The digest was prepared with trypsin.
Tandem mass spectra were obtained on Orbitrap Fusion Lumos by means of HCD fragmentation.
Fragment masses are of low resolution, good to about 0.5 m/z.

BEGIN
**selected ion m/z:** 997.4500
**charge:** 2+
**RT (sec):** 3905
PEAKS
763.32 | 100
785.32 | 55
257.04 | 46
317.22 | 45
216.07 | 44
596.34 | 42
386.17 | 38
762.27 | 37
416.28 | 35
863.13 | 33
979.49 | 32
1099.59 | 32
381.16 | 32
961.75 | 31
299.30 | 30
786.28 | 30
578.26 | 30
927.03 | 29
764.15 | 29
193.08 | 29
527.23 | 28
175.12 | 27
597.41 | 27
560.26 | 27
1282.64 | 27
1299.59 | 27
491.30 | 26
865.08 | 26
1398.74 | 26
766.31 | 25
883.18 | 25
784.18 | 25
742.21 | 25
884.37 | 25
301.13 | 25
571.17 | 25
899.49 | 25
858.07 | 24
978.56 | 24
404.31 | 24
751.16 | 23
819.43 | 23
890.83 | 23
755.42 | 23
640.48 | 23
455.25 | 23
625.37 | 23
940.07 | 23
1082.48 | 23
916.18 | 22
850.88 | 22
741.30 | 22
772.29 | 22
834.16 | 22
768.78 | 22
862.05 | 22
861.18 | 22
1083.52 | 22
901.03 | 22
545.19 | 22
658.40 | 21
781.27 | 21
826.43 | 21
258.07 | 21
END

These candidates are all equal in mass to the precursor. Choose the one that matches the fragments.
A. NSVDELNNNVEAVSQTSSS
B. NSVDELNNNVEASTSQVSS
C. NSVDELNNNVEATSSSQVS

Candidate A. b and y ion matches: 12 for A, 9 for B and 8 for C.

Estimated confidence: near certain, 99%
What each peak is:
* 175.12 = y2-H2O
* 193.08 = y2
* 301.13 = b3
* 381.16 = y4
* 416.28 = b4
* 491.30 = y5-H2O
* 527.23 = b5-H2O
* 545.19 = b5
* 596.34 = y6
* 658.40 = b6
* 755.42 = b7-NH3
* 766.31 = y8
* 772.29 = b7
* 1082.48 = b10-NH3
* 1099.59 = b10
* 1282.64 = b12-NH3
* 1299.59 = b12
* 1398.74 = b13